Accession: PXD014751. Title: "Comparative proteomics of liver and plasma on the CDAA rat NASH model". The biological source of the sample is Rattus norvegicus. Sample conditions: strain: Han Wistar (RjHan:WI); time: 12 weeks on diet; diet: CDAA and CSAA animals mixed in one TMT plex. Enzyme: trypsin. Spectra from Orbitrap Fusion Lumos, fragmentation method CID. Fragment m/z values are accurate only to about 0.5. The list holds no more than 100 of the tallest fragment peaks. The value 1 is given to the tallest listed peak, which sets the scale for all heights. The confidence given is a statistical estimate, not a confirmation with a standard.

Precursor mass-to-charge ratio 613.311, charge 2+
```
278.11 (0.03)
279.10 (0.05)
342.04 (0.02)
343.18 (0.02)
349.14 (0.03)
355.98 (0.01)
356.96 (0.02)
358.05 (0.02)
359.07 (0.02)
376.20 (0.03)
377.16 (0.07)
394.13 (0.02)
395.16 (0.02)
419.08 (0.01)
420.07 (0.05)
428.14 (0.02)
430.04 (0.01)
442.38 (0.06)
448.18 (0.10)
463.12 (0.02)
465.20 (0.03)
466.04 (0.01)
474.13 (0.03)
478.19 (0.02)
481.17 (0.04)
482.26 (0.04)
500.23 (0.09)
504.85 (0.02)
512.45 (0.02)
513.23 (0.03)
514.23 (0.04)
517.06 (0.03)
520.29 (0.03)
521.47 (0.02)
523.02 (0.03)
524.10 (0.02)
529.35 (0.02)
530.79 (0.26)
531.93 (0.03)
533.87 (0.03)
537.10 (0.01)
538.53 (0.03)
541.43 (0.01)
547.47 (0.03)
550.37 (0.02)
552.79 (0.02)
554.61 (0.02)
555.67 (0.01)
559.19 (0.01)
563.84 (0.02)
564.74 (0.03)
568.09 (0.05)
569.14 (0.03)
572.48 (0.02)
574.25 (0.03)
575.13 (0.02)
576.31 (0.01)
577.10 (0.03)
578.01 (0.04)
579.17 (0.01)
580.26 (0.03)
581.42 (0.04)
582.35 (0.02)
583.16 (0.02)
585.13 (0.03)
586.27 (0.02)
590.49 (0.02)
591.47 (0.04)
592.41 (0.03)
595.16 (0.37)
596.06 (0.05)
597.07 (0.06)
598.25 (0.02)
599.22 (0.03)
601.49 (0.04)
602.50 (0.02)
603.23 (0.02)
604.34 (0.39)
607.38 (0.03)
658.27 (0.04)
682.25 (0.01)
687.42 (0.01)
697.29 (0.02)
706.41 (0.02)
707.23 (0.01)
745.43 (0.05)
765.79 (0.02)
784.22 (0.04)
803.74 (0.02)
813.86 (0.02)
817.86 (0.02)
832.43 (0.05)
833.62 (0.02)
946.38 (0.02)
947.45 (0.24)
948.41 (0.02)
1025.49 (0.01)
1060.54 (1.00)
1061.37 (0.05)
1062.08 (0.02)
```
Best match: [TMT6plex]-LVSESSDIM[Oxidation]
ID confidence: confident, 99%
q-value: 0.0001
Order taken from the database: L1-V2
Fragment annotation:
y2	279.10
y3-H2O	376.20
y3	394.13
b2	442.38
y4	481.17
prec-H2O++	604.34
b4	658.27
y6	697.29
b5	745.43
y7	784.22
b6	832.43
b6 M+1	833.62
b7	947.45
b7 M+1	948.41
b8	1060.54
b8 M+1	1061.37